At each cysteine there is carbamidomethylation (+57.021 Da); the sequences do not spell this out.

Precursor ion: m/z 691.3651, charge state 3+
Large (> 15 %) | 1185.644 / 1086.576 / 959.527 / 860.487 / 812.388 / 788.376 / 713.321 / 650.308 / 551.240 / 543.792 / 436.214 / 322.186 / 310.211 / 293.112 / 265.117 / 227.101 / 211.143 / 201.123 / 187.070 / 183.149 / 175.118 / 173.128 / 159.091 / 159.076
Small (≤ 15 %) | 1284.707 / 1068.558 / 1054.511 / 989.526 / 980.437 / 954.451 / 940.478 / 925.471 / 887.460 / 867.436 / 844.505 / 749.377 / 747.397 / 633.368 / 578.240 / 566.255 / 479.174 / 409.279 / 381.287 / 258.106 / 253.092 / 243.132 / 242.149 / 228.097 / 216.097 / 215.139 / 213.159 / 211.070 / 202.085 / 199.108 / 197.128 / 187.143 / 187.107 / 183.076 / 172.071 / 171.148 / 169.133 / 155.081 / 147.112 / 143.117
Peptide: YEADVPLVVPEINGAETKK
Est. probability: 0.90
Modified residues: none
Formula: C93H150N22O31
Calculated monoisotopic mass: 2071.0837 Da
Error: -4.9 ppm
Matched intensity: 34%
Protein match: aspartate-semialdehyde dehydrogenase (PHATRDRAFT_10757, B7FUX7)
Residues: 102-120
Precursor neutral mass: 2071.073 Da
What each peak is: 147.112 is y1; 747.397 is y7; 860.487 is y8; 989.526 is y9; 1086.576 is y10; 543.792 is y10++; 1185.644 is y11; 1284.707 is y12; 293.112 is b2; 479.174 is b4; 578.240 is b5; 788.376 is b7; 887.460 is b8; 1068.558 is y10-H2O; 265.117 is a2; 258.106 is internal GAE; 310.211 is internal VPL; 409.279 is internal VPLV

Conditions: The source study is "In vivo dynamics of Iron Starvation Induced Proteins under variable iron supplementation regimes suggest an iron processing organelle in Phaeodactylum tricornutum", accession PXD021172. Species sampled: Phaeodactylum tricornutum. Digestion was done with trypsin. The mass spectrometer was Q Exactive Plus.